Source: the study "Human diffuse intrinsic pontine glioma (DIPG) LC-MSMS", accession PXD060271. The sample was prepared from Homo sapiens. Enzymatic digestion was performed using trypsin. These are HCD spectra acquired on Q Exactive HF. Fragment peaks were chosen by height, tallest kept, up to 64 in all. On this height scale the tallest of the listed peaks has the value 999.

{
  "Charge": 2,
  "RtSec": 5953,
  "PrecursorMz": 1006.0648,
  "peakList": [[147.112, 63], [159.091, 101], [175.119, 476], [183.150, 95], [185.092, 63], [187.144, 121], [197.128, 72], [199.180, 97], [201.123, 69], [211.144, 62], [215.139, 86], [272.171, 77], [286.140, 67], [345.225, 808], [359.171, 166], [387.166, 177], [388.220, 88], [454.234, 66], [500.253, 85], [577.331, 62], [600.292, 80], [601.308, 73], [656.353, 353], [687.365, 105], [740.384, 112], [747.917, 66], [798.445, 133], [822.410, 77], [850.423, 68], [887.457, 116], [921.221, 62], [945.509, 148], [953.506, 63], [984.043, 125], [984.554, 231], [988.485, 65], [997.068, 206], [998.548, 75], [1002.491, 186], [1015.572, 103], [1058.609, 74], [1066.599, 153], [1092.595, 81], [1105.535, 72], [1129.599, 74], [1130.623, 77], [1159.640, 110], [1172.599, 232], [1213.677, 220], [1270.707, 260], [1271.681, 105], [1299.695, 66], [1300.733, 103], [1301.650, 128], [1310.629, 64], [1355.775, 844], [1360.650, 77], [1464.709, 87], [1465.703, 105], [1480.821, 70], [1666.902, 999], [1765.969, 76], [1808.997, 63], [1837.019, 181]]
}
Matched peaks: 175.119 [y1] | 345.225 [y3] | 798.445 [y8] | 945.509 [y9] | 1058.609 [y10] | 1159.640 [y11] | 1355.775 [y13] | 387.166 [b4] | 500.253 [b5] | 656.353 [b6] | 953.506 [b9] | 1066.599 [b10] | 1213.677 [b11] | 1270.707 [b12] | 1480.821 [b14] | 1666.902 [b16] | 1765.969 [b17] | 1837.019 [b18] | 747.917 [y14-NH3^2] | 359.171 [a4] | 997.068 [p-H2O^2] | 183.150 [PI-CO internal] | 187.144 [TI-CO internal] | 197.128 [PV internal] | 201.123 [VT internal] | 211.144 [PI internal] | 215.139 [TI internal] | 286.140 [ADV internal]
Rank 1: (pyro)-EAGFLRPVTIFGPIADVAR (low)
Precursor neutral mass: 2010.115 Da